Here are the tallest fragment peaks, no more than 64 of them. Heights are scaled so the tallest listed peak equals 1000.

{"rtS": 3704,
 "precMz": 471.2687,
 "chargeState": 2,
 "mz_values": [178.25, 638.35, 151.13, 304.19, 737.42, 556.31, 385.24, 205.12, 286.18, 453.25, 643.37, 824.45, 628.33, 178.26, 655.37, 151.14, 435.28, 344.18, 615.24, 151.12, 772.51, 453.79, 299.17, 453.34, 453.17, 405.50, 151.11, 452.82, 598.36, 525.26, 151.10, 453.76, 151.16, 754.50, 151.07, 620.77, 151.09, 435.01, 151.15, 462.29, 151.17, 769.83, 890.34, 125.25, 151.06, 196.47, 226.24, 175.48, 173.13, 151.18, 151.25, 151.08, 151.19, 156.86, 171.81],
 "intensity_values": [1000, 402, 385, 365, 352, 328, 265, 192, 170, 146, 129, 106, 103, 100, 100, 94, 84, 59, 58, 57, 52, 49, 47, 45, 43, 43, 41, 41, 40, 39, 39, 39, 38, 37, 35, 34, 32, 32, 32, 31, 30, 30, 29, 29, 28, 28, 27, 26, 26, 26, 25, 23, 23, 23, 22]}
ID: ALNPEIVSV
Confidence in the match: 99%
Close rivals: none found
Mass error: -0.1 ppm
Share of listed intensity explained: 32%
Stretches of unproven order: A1-N3, P4-E5
Marked peaks: 205.12 = y2, 286.18 = y3-H2O, 299.17 = b3, 304.19 = y3, 525.26 = b5, 638.35 = b6, 643.37 = y6, 737.42 = b7, 824.45 = b8

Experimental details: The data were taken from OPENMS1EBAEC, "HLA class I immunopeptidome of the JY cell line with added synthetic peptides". Sample from Homo sapiens. Experimental condition: strain: JY cell line. No protease was added before measurement. The fragments were produced by CID.